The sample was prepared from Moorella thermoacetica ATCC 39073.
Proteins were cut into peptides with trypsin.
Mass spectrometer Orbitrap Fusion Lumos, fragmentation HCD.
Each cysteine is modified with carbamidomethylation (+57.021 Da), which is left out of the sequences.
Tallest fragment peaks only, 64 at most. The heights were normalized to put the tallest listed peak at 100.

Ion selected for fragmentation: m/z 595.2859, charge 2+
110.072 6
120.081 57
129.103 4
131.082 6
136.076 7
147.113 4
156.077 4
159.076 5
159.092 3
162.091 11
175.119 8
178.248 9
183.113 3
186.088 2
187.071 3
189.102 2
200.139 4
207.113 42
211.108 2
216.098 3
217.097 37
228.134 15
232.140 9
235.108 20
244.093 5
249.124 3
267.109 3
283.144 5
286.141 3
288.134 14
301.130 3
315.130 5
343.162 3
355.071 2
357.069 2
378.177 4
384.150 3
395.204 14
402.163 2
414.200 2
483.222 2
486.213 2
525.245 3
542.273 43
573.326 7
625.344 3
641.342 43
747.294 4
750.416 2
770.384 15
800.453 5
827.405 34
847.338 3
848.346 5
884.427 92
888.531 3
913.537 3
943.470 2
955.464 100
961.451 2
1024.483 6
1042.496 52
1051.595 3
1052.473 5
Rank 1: FSAGGEVFYGR (prob. 99%)
Share of listed intensity explained: 82%; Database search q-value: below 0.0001; Measured neutral mass: 1188.557 Da; Stretches of unproven order: none
Interpreted peaks:
y9: 955.464
y8: 884.427
Imm-F: 120.081
y10: 1042.496
y5: 641.342
y4: 542.273
a2: 207.113
b2-18: 217.097
y7: 827.405
b2: 235.108
y6: 770.384
y3: 395.204
b3-18: 288.134
y2: 232.140
y1: 175.119
Imm-Y: 136.076
y10-18: 1024.483
internal SA-28: 131.082
internal GGE: 244.093
internal AGGE: 315.130
internal SA: 159.076
y3-17: 378.177
internal GE: 187.071
y4-17: 525.245
internal GGEV: 343.162
internal SAG: 216.098
internal GEV: 286.141
internal AGG: 186.088